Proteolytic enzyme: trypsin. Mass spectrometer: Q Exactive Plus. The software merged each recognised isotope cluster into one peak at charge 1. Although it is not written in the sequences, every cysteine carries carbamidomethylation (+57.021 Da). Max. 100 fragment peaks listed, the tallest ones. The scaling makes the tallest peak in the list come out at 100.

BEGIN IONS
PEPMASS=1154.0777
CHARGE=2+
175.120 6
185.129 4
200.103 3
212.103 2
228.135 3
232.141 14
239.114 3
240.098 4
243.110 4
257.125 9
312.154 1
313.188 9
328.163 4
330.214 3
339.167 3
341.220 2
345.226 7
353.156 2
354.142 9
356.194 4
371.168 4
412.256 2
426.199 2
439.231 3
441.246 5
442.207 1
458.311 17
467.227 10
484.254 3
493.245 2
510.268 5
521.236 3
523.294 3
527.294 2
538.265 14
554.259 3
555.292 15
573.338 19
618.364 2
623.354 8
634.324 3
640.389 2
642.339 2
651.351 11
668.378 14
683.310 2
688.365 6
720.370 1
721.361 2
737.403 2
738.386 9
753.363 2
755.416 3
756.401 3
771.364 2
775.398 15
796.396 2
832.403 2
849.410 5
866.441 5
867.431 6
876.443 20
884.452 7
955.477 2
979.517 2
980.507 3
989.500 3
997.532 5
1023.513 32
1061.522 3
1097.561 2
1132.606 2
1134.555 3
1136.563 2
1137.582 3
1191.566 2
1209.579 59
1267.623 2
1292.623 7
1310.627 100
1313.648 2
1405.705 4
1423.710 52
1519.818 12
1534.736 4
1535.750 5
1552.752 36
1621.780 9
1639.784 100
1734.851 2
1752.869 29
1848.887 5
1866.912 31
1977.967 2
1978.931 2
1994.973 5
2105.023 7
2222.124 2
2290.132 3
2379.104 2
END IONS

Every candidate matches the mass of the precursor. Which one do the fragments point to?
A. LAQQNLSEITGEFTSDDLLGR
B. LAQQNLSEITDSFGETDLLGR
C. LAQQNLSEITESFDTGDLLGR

A
The b and y ion matches total 24 for A, 22 for B and 22 for C.

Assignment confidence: confident, 99%
Peak assignments:
1310.627  y12
1639.784  y15
1209.579  y11
1423.710  y13
1552.752  y14
1023.513  y9
1866.912  y17
1752.869  y16
876.443  y8
573.338  y5
458.311  y4
775.398  y7
555.292  b5
668.378  b6
538.265  b5-NH3
232.141  y2
651.351  b6-NH3
738.386  b7-NH3
257.125  internal QQ
1621.780  y15-H2O
313.188  b3
345.226  y3
2105.023  y19-H2O
1292.623  y12-H2O
884.452  b8
175.120  y1
867.431  b8-NH3
688.365  y6
866.441  b8-H2O
1994.973  y18
441.246  b4
997.532  b9
1535.750  y14-H2O isotope
185.129  b2
1405.705  y13-H2O
243.110  internal QN
328.163  internal AQQ
371.168  internal QQN
356.194  internal QNL
1534.736  y14-H2O
200.103  internal AQ
980.507  b9-NH3
484.254  internal QQNL
228.135  internal NL
1134.555  y10-H2O
737.403  b7-H2O
527.294  a5
1267.623  b12-NH3
1191.566  y11-H2O
979.517  b9-H2O
442.207  internal AQQN